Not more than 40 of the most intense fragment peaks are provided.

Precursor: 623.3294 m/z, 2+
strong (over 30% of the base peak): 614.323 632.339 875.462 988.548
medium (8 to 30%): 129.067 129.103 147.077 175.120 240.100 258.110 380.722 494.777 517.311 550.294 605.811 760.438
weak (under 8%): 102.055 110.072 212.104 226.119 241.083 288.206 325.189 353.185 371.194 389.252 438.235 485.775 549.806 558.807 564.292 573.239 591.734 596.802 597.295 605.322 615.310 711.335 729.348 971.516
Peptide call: EQLDKDQTLR
Confidence in the match: almost certain
Also possible: -
Monoisotopic mass: 1244.6361 Da
From protein: ABC transporter ATP-binding protein (C3Y92_18655, A0A4P6HSN8)
Position in protein: 368-377
Residues the ladder does not order: none
Assignments: 175.120 y1, 288.206 y2, 389.252 y3, 517.311 y4, 632.339 y5, 760.438 y6, 380.722 y6++, 875.462 y7, 438.235 y7++, 988.548 y8, 494.777 y8++, 558.807 y9++, 258.110 b2, 371.194 b3, 614.323 b5, 729.348 b6, 615.310 y5-NH3, 971.516 y8-NH3, 485.775 y8-H2O++, 549.806 y9-H2O++, 550.294 y9-NH3++, 240.100 b2-H2O, 241.083 b2-NH3, 353.185 b3-H2O, 597.295 b5-NH3, 711.335 b6-H2O, 102.055 a1

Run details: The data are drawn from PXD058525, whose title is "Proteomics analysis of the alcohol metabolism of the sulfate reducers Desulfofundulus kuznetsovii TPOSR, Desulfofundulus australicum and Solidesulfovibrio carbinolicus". Sample details: material: cells; genotype: wild type; treatment: electron donor: methanol; dose: 20 mM; medium: sulfate basal medium with cobalt and vitamin B12; time: mid-exponential phase. Digestion was done with trypsin. Tandem mass spectra were obtained on Orbitrap Exploris 480 by means of HCD fragmentation.